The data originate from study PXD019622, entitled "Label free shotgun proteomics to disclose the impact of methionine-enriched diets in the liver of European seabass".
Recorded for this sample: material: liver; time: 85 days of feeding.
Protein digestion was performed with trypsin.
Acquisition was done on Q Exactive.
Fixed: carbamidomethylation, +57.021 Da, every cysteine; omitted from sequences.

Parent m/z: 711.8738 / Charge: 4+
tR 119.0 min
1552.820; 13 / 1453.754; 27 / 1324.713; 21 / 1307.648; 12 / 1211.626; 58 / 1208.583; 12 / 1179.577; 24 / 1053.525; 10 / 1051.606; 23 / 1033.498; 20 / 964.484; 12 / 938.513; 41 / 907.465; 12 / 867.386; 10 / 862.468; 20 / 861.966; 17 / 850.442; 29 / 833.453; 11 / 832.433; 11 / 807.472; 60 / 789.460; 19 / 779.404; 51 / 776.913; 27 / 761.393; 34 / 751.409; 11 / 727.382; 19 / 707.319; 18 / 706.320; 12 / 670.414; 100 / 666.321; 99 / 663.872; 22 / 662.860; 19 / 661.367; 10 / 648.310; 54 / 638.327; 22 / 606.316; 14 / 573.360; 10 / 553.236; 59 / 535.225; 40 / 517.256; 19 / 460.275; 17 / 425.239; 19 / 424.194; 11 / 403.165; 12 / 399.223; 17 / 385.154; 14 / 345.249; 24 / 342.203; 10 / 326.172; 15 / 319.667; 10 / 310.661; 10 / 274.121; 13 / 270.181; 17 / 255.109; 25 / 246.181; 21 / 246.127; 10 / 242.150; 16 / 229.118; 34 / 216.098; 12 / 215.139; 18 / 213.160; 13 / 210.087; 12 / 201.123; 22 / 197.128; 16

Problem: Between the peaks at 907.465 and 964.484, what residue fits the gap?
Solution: The two peaks differ by 57.019; this matches glycine (G), residue mass 57.021.

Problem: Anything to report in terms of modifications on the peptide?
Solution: No modifications to list.

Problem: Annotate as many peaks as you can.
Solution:
246.181	y2+ +VK
345.249	y3+ +V
460.275	y4+ +D
573.360	y5+ +L
670.414	y6+ +P
807.472	y7+ +H
938.513	y8+ +M
1051.606	y9+ +L
1211.626	y10+ +C
606.316	y10++
1324.713	y11+ +I
662.860	y11++
1453.754	y12+ +E
727.382	y12++
1552.820	y13+ +V
776.913	y13++
833.453	y14++ +L
861.966	y15++ +G
553.236	b5+
666.321	b6+ +I
779.404	b7+ +I
850.442	b8+ +A
907.465	b9+ +G
964.484	b10+ +G
1179.577	b13+ +SAG
789.460	y7-H2O+
535.225	b5-H2O+
648.310	b6-H2O+
761.393	b7-H2O+
832.433	b8-H2O+
1033.498	b11-H2O+
517.256	b11-H2O++
638.327	a6+
751.409	a7+
201.123	internal VE-CO
213.160	internal LV
216.098	internal GSA
229.118	internal VE
242.150	internal QI
246.127	internal IC-CO
270.181	internal GLV
274.121	internal IC
326.172	internal PLD
342.203	internal LVE
385.154	internal EIC-H2O
399.223	internal GLVE
403.165	internal EIC
424.194	internal ASHQ
425.239	internal PLDV
862.468	y15++ 13C

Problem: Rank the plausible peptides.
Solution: EASHQIIAGGSAGLVEICLMHPLDVVK - 0.99